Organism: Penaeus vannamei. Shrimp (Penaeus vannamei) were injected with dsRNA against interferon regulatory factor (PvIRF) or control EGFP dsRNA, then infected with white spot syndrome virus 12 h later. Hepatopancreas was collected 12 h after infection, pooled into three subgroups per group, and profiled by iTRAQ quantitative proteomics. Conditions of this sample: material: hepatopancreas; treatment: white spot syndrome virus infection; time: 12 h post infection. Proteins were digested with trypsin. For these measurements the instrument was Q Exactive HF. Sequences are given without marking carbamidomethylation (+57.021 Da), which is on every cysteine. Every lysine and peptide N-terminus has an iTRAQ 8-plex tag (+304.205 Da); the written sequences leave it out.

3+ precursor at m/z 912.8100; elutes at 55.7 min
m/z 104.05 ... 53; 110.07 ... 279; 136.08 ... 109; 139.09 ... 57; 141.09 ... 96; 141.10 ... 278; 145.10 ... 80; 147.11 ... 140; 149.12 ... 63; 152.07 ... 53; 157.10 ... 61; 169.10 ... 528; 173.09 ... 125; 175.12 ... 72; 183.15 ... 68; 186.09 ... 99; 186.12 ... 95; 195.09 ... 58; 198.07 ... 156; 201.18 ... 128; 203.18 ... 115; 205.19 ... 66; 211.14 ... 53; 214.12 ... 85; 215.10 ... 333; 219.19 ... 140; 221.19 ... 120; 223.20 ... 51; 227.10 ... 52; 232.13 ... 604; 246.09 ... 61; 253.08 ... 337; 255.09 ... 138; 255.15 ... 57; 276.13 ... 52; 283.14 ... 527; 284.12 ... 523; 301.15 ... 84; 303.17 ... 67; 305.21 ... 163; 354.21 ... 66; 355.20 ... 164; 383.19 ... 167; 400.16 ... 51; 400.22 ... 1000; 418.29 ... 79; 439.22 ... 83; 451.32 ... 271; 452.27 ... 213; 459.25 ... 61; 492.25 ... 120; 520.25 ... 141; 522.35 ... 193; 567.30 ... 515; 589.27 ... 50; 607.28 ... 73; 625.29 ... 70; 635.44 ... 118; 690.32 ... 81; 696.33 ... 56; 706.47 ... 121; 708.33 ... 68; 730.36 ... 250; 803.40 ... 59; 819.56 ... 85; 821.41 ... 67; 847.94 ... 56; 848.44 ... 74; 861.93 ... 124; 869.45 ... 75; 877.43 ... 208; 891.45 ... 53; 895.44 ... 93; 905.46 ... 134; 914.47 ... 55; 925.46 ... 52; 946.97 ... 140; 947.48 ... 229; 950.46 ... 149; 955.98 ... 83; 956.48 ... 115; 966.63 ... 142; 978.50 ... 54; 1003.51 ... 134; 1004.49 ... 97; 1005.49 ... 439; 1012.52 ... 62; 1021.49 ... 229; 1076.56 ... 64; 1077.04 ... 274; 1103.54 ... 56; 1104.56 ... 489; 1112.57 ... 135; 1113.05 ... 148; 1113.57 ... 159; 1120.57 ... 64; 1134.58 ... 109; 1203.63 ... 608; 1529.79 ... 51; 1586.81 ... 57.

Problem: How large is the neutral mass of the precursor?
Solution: The calculation (m/z − 1.00728) × 3 returns 2735.408 Da.

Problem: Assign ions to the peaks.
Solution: 232.13 (y2 +NV); 303.17 (y3 +A); 400.22 (y4 +P); 452.27 (b1 +F); 567.30 (b2 +D); 730.36 (b3 +Y); 877.43 (b4 +F); 1005.49 (b5 +Q); 1104.56 (b6 +V); 1203.63 (b7 +V); 861.93 (b12^2); 905.46 (b13^2 +S); 955.98 (b14^2 +T); 1012.52 (b15^2 +L); 1077.04 (b16^2 +E); 1112.57 (b17^2 +A); 214.12 (y2-H2O); 215.10 (y2-NH3); 383.19 (y4-NH3); 1134.58 (y11-NH3); 1076.56 (y20-H2O^2); 946.97 (b14-H2O^2); 947.48 (b14-NH3^2); 1003.51 (b15-H2O^2); 1103.54 (b17-H2O^2); 141.10 (int. PA-CO); 169.10 (int. PA); 183.15 (int. PL-CO); 186.09 (int. AN); 195.09 (int. GH); 211.14 (int. PL); 276.13 (int. FQ); 283.14 (int. PAN); 520.25 (int. PLDGH); 607.28 (int. PLDGHS); 110.07 (immonium H); 136.08 (immonium Y); 956.48 (b14^2 M+1)

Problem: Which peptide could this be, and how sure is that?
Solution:
* FDYFQVVPLDGHSTLEALPANV (prob. 0.99)

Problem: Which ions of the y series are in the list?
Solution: y2, y3 and y4.

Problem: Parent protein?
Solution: Putative chondroadherin-like protein (C7M84_004348, A0A423TKQ5), residues 114 to 135.

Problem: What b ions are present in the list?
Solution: b1, b2, b3, b4, b5, b6, b7, b12, b13, b14, b15, b16 and b17.